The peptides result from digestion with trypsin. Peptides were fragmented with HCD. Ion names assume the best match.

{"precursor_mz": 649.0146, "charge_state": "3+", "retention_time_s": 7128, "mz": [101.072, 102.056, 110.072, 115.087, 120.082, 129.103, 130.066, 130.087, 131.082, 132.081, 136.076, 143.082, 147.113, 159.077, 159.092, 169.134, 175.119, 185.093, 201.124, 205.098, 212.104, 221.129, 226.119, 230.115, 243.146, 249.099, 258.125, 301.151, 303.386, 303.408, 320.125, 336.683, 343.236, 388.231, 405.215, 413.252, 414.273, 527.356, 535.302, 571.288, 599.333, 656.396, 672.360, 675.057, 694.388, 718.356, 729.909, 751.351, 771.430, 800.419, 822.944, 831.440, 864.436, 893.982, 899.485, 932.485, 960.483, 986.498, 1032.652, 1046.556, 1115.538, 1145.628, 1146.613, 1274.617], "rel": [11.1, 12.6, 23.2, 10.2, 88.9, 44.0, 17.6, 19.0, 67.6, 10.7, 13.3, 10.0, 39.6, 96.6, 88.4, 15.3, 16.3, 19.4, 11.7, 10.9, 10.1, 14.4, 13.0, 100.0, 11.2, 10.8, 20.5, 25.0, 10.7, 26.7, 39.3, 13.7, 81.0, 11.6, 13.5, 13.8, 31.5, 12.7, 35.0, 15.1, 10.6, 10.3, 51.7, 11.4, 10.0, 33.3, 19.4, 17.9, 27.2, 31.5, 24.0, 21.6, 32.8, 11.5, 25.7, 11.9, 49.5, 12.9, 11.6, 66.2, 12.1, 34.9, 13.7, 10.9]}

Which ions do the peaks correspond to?
101.072 immonium Q; 102.056 immonium E; 115.087 internal-AA-CO; 120.082 immonium F; 129.103 y1-H2O; 130.087 y1-NH3; 131.082 a2; 143.082 internal-AA; 147.113 y1; 159.077 b2; 159.092 immonium W; 212.104 b3-H2O; 230.115 b3; 243.146 internal-NK; 258.125 internal-AW; 301.151 b4; 343.236 y3; 413.252 internal-ANKV; 414.273 y4; 527.356 y5; 656.396 y6; 694.388 y12^2+; 729.909 y13^2+; 771.430 y7; 822.944 y14^2+; 893.982 y16^2+; 899.485 b9; 1046.556 b10; 1145.628 y10

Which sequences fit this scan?
- SAAAWANKVFQDEIAPVK | 99%
Probable co-eluting peptide: ARVDEFLEWQHFNVR [z=3] - 175.119 y1; 388.231 y3; 535.302 y4; 571.288 b5; 672.360 y5; 718.356 b6; 800.419 y6; 831.440 b7; 960.483 b8; 986.498 y7; 1115.538 y8; 1274.617 b10